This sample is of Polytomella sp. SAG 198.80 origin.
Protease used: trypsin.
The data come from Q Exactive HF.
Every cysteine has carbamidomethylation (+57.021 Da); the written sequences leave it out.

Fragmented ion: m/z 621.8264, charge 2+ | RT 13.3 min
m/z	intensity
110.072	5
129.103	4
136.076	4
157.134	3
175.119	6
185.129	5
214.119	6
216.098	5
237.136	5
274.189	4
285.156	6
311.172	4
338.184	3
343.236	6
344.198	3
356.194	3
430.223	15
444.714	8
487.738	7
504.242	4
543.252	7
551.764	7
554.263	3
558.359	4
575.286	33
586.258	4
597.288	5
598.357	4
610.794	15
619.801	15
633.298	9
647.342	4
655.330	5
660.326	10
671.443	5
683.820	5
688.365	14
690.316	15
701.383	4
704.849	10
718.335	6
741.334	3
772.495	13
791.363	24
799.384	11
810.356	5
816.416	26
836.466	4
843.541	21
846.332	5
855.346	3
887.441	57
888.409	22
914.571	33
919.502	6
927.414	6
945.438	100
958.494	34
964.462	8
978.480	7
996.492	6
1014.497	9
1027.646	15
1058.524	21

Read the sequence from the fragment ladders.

The neutral mass of the precursor (m/z 621.8264, 2+) is 1241.638 Da.

y series, C-terminal end first, starting from the mass of water plus a proton (19.018):
y1 175.119: +156.101 = R
y ion 504.242: +329.123 = a stretch of undetermined residues
y ion 575.286: +71.044 = A
y ion 688.365: +113.079 = L/I
y ion 816.416: +128.051 = Q
y ion 958.494: +142.078 = tentatively A + A
From the final y ion to the full peptide (MH+): 284.15 = a gap, perhaps Q + R

b-ion ladder, read starting at the N-terminus, from a single proton (1.007):
b ion 214.119: +213.112 = a gap, perhaps G + R, or N + V
b ion 285.156: +71.037 = A
b ion 356.194: +71.038 = A

b 356.194 plus y 816.416 differs from the neutral mass plus two protons by 71.04 = A

These steps get as far as [213.112 Da]AAAQLA[329.123 Da]R, leaving the gaps open. L is written for L/I.

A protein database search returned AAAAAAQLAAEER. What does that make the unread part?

213.112 = AAA (calculated 213.111)
329.123 = AEE (calculated 329.122)
The whole peptide comes to 1241.636 Da, against 1241.638 measured.

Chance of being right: 99%
Peak assignments: 958.49 (y_9), 575.29 (y_5), 816.42 (y_7), 688.37 (y_6), 214.12 (b_3), 285.16 (b_4), 175.12 (y_1), 504.24 (y_4), 356.19 (b_5), 338.18 (b_5-H2O)